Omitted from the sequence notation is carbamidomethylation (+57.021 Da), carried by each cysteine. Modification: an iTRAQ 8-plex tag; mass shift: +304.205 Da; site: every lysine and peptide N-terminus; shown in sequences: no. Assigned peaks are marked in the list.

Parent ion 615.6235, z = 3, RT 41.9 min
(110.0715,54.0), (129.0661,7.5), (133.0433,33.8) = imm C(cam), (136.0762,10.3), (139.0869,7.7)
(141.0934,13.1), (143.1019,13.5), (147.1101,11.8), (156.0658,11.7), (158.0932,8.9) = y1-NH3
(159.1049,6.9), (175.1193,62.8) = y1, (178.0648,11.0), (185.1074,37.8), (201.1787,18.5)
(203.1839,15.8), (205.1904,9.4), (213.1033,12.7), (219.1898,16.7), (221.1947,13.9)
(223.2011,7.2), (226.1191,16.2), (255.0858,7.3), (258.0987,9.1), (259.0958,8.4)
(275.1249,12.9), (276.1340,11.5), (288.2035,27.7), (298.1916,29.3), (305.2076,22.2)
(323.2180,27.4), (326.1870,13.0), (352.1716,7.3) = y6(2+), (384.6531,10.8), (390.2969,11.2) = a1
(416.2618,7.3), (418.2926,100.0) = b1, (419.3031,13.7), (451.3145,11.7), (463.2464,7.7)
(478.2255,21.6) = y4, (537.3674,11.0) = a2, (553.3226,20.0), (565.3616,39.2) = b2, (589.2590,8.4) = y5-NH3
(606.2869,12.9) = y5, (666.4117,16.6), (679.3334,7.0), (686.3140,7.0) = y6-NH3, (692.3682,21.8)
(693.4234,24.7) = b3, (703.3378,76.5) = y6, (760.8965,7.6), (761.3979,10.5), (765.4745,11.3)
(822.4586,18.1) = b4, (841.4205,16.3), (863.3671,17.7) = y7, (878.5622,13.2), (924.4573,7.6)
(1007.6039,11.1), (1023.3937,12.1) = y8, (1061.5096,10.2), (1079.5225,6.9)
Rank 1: LFQECCPQSTDR
Reliability: 99%
Mods: only the fixed ones
Calculated mass: 1843.8500 Da
Matched intensity: 41%
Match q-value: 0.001
Measured neutral mass: 1843.849 Da
Order not fixed by the main ion series: S9-D11

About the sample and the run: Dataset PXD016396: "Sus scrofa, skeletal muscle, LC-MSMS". Sampled organism(s): Sus scrofa domesticus. The sample: run type: fraction series; strain: Duroc x Landrace x Large White crossbred; material: longissimus dorsi skeletal muscle; multiplexed diets: control (1.31% lysine), lysine deficiency (0.83% lysine), lysine rescue, pooled reference; fraction: 12. Digestion: trypsin. Setup: Orbitrap Fusion, HCD.